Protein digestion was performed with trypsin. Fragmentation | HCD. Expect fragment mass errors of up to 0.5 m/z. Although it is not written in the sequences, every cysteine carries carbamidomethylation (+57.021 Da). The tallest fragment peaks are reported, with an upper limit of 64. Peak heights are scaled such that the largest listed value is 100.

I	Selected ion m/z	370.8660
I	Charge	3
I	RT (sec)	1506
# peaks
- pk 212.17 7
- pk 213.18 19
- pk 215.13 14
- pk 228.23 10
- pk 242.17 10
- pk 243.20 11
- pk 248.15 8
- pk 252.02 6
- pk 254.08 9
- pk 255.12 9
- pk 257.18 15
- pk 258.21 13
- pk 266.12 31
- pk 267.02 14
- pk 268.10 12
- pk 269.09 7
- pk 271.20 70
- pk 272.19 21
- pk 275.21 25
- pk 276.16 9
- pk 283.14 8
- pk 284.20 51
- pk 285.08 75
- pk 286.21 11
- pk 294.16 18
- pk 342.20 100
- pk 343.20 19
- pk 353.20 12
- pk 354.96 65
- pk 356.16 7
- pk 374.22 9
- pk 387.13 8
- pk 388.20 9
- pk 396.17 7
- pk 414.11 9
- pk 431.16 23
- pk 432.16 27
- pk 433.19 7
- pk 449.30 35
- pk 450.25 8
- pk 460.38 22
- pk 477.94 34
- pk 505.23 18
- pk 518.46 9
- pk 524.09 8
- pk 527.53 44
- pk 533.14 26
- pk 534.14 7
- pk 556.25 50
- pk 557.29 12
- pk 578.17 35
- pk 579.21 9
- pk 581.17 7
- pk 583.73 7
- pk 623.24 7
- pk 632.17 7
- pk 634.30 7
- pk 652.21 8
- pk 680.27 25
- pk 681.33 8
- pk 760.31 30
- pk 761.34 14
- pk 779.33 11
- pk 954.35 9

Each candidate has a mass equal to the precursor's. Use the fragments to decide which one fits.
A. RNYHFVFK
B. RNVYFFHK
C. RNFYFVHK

Option B, RNVYFFHK. Series b and y, matched ions: 5 for A, 10 for B and 7 for C.

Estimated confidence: 0.99
Fragment annotation:
m/z 284.20: y2+
m/z 431.16: y3+
m/z 578.17: y4+
m/z 954.35: y7+
m/z 477.94: y7++
m/z 271.20: b2+
m/z 533.14: b4+
m/z 680.27: b5+
m/z 266.12: y2-H2O+
m/z 254.08: b2-NH3+
m/z 353.20: b3-NH3+
m/z 243.20: a2+
m/z 342.20: a3+
m/z 414.11: b6++ or y3-NH3+
m/z 534.14: b4+ isotope
m/z 579.21: y4+ isotope
m/z 681.33: b5+ isotope